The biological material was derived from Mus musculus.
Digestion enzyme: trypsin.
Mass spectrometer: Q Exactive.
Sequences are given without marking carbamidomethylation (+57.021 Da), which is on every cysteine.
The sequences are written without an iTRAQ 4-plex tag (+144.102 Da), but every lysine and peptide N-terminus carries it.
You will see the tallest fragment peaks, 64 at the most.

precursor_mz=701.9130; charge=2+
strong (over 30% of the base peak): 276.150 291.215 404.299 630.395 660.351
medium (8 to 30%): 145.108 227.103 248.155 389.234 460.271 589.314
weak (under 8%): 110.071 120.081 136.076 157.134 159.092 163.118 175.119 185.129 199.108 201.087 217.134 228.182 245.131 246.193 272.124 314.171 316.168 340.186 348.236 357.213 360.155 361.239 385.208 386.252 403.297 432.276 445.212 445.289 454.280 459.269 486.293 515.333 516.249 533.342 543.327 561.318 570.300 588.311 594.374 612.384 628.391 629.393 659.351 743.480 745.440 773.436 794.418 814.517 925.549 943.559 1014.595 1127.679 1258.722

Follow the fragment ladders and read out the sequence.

The precursor ion at m/z 701.9130 carries charge 2+, so its neutral mass is 1401.811 Da.

The y series is read from the C-terminus and starts from water plus a proton (19.018):
y1 291.215: +272.197 = K(+144.10)
y2 404.299: +113.084 = L/I
y3 533.342: +129.043 = E
y4 630.395: +97.053 = P
y5 743.480: +113.085 = L/I
y6 814.517: +71.037 = A
y7 943.559: +129.042 = E
y8 1014.595: +71.036 = A
y9 1127.679: +113.084 = L/I
Intact peptide (MH+) less the final y ion: 275.14 = M with the terminal +144.10

From a start of one proton (1.007), the b ions read from the N-terminal end:
b1 276.150: +275.143 = M with the terminal +144.10
b2 389.234: +113.084 = L/I
b3 460.271: +71.037 = A
b4 589.314: +129.043 = E
b5 660.351: +71.037 = A
b6 773.436: +113.085 = L/I

Match: MIAEAIPELK, calculated mass 1401.815 Da. Telling L from I takes more than these masses.

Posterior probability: 99%
Identified fragments:
- 630.395: y4
- 404.299: y2
- 291.215: y1
- 660.351: b5
- 276.150: b1
- 589.314: b4
- 145.108: cleaved tag
- 389.234: b2
- 460.271: b3
- 248.155: a1
- 227.103: internal PE
- 743.480: y5
- 272.124: internal AEA
- 385.208: internal IAEA
- 533.342: y3
- 814.517: y6
- 1014.595: y8
- 361.239: a2
- 340.186: internal IPE
- 773.436: b6
- 201.087: internal AE
- 561.318: a4
- 515.333: y3-H2O
- 314.171: internal IAE
- 943.559: y7
- 199.108: internal PE-CO
- 432.276: a3
- 185.129: internal IA
- 612.384: y4-H2O
- 1127.679: y9
- 925.549: y7-H2O
- 157.134: internal IA-CO
- 745.440: a6